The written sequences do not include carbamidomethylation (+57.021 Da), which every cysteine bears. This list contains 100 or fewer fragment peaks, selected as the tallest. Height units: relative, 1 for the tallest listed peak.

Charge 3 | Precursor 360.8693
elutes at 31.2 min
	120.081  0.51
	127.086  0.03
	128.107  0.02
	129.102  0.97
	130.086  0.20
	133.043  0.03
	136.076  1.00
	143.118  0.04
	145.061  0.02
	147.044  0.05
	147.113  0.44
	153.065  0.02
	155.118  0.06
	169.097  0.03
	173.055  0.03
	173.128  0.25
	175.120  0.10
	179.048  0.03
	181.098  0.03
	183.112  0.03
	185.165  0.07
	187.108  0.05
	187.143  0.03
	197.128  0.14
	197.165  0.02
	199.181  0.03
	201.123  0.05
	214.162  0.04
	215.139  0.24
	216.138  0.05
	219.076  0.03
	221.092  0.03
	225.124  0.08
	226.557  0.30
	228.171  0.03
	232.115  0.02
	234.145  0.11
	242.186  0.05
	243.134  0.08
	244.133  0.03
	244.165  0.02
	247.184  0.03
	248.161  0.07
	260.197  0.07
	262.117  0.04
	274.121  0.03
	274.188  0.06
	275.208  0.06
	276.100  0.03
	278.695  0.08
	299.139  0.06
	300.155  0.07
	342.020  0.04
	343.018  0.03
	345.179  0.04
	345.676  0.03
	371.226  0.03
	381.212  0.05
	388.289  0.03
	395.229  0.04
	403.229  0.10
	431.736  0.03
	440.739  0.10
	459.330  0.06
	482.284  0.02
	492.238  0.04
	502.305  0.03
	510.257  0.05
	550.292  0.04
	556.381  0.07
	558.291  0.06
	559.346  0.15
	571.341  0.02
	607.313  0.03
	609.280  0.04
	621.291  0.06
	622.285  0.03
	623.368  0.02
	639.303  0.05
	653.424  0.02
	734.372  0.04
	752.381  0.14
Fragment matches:
147.11  y1
234.15  y2
381.21  y3
510.26  y4
639.30  y5
752.38  y6
440.74  y7++
201.12  b2
571.34  b5
129.10  y1-H2O
130.09  y1-NH3
216.14  y2-H2O
492.24  y4-H2O
621.29  y5-H2O
734.37  y6-H2O
431.74  y7-H2O++
183.11  b2-H2O
173.13  a2
371.23  int(KLE)
120.08  immonium F
What it could be:
1. TVKLEEFSK 99%
Modified residues: none
Molecular formula: C49H81N11O16
Theoretical neutral mass: 1079.5863 Da
Precursor error: -0.2 ppm
Explained intensity: 43%
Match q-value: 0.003
Protein: Endoribonuclease L-PSP, putative (Ferpe_0215, H9UA23)
Protein positions: 78-86
Organism: Fervidobacterium pennivorans
Cleavage: one end was not made by the enzyme
Order taken from the database: T1-V2

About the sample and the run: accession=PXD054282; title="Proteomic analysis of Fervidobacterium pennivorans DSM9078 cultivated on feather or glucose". organism=Fervidobacterium pennivorans DSM 9078. The sample was digested using trypsin. Instrument used: Orbitrap Exploris 480.